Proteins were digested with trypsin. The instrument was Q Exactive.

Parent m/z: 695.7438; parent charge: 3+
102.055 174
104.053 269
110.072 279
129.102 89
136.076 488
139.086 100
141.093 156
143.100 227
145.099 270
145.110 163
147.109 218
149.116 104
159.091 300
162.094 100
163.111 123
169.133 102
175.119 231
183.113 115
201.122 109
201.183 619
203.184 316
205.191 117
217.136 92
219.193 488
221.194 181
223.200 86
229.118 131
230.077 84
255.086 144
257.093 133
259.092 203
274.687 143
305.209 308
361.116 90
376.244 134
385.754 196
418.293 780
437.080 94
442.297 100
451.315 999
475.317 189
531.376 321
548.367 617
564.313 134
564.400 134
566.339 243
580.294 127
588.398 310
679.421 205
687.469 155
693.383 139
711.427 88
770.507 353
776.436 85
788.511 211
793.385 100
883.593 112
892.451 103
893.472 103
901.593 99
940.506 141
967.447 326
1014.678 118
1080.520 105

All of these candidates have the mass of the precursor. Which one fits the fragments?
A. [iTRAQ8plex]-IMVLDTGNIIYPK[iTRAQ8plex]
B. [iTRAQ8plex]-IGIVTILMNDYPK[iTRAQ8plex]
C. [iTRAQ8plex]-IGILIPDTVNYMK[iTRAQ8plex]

Choose B, [iTRAQ8plex]-IGIVTILMNDYPK[iTRAQ8plex]. Matching the b and y ions to the spectrum gives 5 for A, 12 for B and 4 for C.

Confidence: 0.99
Peak labels: {"y1": 451.315, "y2": 548.367, "y2(2+)": 274.687, "y3": 711.427, "y5": 940.506, "b1": 418.293, "b2": 475.317, "b3": 588.398, "b4": 687.469, "b5": 788.511, "b6": 901.593, "b7": 1014.678, "b5-H2O": 770.507, "b6-H2O": 883.593, "int MND": 361.116, "immonium M": 104.053, "immonium Y": 136.076, "cleaved tag": 305.209}